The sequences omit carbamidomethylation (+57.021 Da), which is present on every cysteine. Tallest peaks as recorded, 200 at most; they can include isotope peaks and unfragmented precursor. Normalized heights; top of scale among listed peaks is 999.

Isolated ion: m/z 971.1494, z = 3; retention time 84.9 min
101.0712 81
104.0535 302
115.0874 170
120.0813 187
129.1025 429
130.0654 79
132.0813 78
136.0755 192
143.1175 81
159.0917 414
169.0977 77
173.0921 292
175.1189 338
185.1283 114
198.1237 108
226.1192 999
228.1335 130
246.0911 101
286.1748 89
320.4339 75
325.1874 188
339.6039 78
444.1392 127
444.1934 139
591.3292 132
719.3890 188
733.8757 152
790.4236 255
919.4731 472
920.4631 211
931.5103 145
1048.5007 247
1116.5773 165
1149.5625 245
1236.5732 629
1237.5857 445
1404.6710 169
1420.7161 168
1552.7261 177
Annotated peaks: 175.1189 is y1+ +R | 591.3292 is y5+ | 719.3890 is y6+ +Q | 790.4236 is y7+ +A | 919.4731 is y8+ +E | 1048.5007 is y9+ +E | 1149.5625 is y10+ +T | 246.0911 is b2+ +MN | 325.1874 is int(PQV) | 101.0712 is Q immonium | 104.0535 is M immonium | 120.0813 is F immonium
Assignment: MNPQVSTFDKLVDSLSTEEAQTMLAR (0.90)
Modified residues: none
Formula: C123H203N33O44S2
Calculated mass: 2910.4103 Da
Error: +5.5 ppm
Matched intensity: 32%
Bonds covered: 8 of 25
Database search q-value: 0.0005
Protein match: Uncharacterized protein (HMPREF9195_01478, A0AA87NQQ0)
Protein positions: 1-26
Precursor neutral mass: 2910.426 Da

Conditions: Experimental condition: material: cell pellet. The protease here was trypsin. The spectra were recorded on Q Exactive.